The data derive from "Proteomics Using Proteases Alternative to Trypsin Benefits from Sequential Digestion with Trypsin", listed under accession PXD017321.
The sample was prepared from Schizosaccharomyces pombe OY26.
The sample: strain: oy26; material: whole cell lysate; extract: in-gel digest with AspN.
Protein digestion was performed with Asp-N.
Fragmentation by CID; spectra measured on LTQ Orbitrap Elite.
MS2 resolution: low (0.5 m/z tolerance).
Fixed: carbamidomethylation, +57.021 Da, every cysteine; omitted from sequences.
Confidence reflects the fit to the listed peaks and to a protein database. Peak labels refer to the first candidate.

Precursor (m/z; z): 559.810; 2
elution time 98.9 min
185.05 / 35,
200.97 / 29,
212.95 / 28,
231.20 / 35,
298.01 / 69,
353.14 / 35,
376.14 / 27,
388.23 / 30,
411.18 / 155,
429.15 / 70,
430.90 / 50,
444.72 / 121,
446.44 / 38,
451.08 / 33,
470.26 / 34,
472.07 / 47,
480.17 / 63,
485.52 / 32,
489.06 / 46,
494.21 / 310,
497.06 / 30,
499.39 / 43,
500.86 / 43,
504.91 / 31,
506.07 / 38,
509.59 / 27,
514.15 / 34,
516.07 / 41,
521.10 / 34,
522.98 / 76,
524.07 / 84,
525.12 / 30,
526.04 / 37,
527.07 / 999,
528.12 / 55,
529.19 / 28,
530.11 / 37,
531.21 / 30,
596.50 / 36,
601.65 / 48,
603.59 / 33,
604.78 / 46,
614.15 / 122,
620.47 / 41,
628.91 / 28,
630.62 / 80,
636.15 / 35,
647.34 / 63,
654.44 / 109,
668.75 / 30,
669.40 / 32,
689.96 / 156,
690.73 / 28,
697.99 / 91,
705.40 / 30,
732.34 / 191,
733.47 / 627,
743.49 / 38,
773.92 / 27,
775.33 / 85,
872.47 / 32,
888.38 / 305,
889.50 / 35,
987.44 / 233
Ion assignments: y2 at 231.20; b3 at 376.14; b8^2 at 444.72; b4 at 489.06; b9^2 at 494.21; b6 at 647.34; y7 at 743.49; b7 at 775.33; y8 at 872.47; b8 at 888.38; b8+i at 889.50; b9 at 987.44
Possible peptides:
1. DMELASKLVL: 0.99
PTMs: none | Monoisotopic mass: 1117.6053 Da | Explained intensity: 24% | Bonds covered: 7 of 9 | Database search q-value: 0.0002 | Measured neutral mass: 1117.605 Da | Residues whose order the peaks leave open: D1-M2, A5-S6